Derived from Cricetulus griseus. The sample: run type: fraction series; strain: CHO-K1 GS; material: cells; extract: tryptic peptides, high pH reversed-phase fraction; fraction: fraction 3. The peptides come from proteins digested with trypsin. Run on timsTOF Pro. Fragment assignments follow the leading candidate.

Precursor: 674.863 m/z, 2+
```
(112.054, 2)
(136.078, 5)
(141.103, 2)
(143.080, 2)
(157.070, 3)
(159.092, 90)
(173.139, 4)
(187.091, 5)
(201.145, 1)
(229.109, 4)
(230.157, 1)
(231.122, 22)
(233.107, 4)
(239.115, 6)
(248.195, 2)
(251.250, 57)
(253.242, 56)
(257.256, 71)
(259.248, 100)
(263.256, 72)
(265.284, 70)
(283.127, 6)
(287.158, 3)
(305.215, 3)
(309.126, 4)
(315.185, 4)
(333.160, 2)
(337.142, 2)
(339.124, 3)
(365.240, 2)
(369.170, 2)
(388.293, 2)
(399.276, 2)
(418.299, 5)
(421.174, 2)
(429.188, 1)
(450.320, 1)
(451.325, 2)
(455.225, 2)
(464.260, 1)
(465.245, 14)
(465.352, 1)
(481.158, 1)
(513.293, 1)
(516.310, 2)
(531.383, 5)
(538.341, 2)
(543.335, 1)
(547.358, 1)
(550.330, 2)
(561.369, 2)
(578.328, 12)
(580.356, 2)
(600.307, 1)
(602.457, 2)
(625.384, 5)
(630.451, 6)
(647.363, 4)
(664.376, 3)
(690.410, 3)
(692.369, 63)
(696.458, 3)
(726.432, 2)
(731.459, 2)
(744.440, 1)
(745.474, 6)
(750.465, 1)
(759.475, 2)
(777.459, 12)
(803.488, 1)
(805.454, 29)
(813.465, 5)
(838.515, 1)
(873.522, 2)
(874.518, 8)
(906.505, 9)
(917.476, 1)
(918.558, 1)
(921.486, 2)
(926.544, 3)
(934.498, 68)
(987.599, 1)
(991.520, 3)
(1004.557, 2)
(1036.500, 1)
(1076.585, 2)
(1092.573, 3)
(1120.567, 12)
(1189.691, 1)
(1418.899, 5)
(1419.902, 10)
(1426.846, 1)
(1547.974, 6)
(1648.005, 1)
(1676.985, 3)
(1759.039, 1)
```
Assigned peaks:
465.245  b1
578.328  b2
692.369  b3
805.454  b4
934.498  b5
1120.567  b6
917.476  b5-NH3
550.330  a2
664.376  a3
777.459  a4
906.505  a5
159.092  imm W
305.215  whole tag
Leading candidate: [+304.2071]-C[+57.0215]LNIEWIP
Assignment confidence: firm, 98%
Other candidates: n/a
Elemental formula: C56[13C]7H98N12[15N]2O16S | Calculated monoisotopic mass: 1347.7181 Da | Backbone bonds with an ion: 6 of 7 | Observed mass: 1347.711 Da | Order taken from the database: I7-P8